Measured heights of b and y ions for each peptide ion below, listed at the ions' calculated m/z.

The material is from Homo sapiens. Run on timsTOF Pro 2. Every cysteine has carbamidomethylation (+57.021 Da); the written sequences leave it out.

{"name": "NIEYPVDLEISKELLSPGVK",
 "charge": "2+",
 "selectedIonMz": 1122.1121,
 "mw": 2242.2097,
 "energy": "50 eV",
 "peak_mz": [357.177, 400.255, 487.287, 520.240, 617.293, 713.456, 842.498, 970.593, 1057.625, 1299.752, 1527.863],
 "ab": [472, 418, 599, 781, 218, 944, 418, 182, 182, 218, 999],
 "label": ["b3", "y4", "y5", "b4", "b5", "y7", "y8", "y9", "y10", "y12", "y14"]}

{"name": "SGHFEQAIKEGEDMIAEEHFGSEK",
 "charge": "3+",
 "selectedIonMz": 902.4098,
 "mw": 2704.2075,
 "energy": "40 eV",
 "peak_mz": [282.120, 420.209, 429.188, 517.233, 558.231, 567.277, 592.788, 657.310, 686.289, 696.809, 704.336, 714.823, 757.326, 780.343, 789.841, 833.379, 836.885, 854.362, 870.410, 872.404, 962.421, 1001.447, 1010.470, 1033.458, 1074.499, 1139.021, 1146.543, 1212.555, 1215.537, 1277.583, 1280.058, 1392.610, 1428.639],
 "ab": [517, 460, 831, 550, 573, 674, 999, 258, 561, 550, 404, 112, 247, 270, 505, 146, 786, 606, 662, 281, 415, 550, 123, 550, 112, 550, 584, 370, 292, 483, 270, 112, 247],
 "label": ["b3", "y4", "b4", "y9++", "b5", "y5", "b11++", "b12++", "b6", "y12++", "y6", "b13++", "b7", "b14++", "y14++", "y7", "b15++", "y15++", "b8", "b16++", "y8", "b18++", "y18++", "y9", "y19++", "y20++", "y10", "y21++", "b22++", "y11", "b23++", "y12", "b13"]}

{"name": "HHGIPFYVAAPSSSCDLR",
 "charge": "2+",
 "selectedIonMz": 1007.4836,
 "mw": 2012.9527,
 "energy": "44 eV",
 "peak_mz": [275.125, 288.203, 332.147, 445.231, 737.325, 921.409, 951.484, 1022.521, 1063.484, 1093.558, 1569.737],
 "ab": [725, 301, 999, 520, 370, 684, 315, 137, 506, 137, 561],
 "label": ["b2", "y2", "b3", "b4", "y6", "y8", "b8", "b9", "y10", "b10", "y14"]}

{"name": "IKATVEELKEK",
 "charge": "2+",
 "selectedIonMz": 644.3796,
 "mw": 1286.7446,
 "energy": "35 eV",
 "peak_mz": [276.155, 517.334, 642.382, 646.377, 775.420, 874.488, 975.536, 1012.604, 1046.573, 1141.646],
 "ab": [465, 172, 379, 879, 999, 896, 758, 172, 603, 758],
 "label": ["y2", "y4", "b6", "y5", "y6", "y7", "y8", "b9", "y9", "b10"]}

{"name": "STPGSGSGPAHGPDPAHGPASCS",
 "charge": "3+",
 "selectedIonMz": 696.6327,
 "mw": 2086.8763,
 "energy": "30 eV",
 "peak_mz": [578.224, 645.270, 715.283, 829.852, 873.368, 883.373, 901.879, 950.406, 1152.474],
 "ab": [999, 655, 190, 810, 500, 172, 930, 172, 689],
 "label": ["y6", "y13++", "y7", "y18++", "y19++", "y9", "y20++", "y21++", "y12"]}

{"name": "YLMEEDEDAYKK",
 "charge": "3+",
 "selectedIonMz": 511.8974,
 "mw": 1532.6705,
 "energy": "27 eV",
 "peak_mz": [255.158, 275.208, 277.155, 312.671, 377.193, 408.195, 434.706, 438.271, 499.227, 509.308, 537.238, 563.749, 624.335, 629.269, 685.811, 753.378, 781.307, 868.405, 997.447, 1126.490, 1257.530],
 "ab": [357, 251, 469, 360, 173, 262, 442, 523, 190, 714, 194, 662, 999, 724, 241, 323, 170, 720, 707, 506, 37],
 "label": ["y4++", "y2", "b2", "y5++", "y6++", "b3", "y7++", "y3", "y8++", "y4", "b4", "y9++", "y5", "y10++", "y11++", "y6", "b6", "y7", "y8", "y9", "y10"]}

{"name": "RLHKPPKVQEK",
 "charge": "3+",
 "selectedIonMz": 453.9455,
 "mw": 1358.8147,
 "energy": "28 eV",
 "peak_mz": [365.230, 404.214, 407.251, 413.245, 503.282, 535.346, 632.399, 728.430, 729.452, 825.483],
 "ab": [823, 323, 852, 925, 353, 808, 999, 338, 338, 162],
 "label": ["b6++", "y3", "b3", "y7++", "y4", "b4", "b5", "y6", "b6", "y7"]}

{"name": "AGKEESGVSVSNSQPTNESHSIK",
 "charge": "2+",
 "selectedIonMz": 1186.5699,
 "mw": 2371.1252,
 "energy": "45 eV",
 "peak_mz": [386.203, 484.288, 758.368, 944.468, 1145.543],
 "ab": [256, 999, 232, 651, 743],
 "label": ["b4", "y4", "b8", "b10", "b12"]}